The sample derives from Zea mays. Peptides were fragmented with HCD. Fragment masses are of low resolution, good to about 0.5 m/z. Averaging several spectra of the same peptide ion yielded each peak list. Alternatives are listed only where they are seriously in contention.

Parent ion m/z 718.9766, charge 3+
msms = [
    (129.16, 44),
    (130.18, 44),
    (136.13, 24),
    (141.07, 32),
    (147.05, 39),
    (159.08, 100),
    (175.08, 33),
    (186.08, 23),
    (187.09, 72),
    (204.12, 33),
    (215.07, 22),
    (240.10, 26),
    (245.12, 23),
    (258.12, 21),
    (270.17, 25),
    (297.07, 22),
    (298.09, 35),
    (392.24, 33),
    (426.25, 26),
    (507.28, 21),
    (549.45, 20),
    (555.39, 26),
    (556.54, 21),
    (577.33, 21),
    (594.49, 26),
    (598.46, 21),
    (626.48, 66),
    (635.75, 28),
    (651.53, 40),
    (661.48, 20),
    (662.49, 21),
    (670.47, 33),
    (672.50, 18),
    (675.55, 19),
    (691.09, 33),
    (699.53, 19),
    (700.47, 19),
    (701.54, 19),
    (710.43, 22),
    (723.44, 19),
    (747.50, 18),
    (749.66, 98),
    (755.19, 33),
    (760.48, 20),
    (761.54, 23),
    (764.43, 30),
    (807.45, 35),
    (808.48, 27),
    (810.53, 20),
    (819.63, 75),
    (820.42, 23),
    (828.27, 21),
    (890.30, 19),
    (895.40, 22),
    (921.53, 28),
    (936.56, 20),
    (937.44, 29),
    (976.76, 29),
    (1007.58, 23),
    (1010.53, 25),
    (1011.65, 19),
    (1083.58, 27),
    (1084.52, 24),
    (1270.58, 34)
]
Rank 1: GEQWQEQWFEHYDSTGK, 0.99
Calculated monoisotopic mass: 2153.9079 Da; Residues the ladder does not order: G1-E2, Q3-W4, Q5-E6, S14-T15
Annotation:
129.16: y1-H2O
136.13: imm. Y
147.05: y1
159.08: imm. W
186.08: y2-H2O
187.09: b2
204.12: y2
297.07: b3-H2O
298.09: b3-NH3
392.24: y4
507.28: y5
635.75: y10^2
670.47: y6
699.53: y11^2
807.45: y7
828.27: y13^2
936.56: y8
976.76: b15^2
1083.58: y9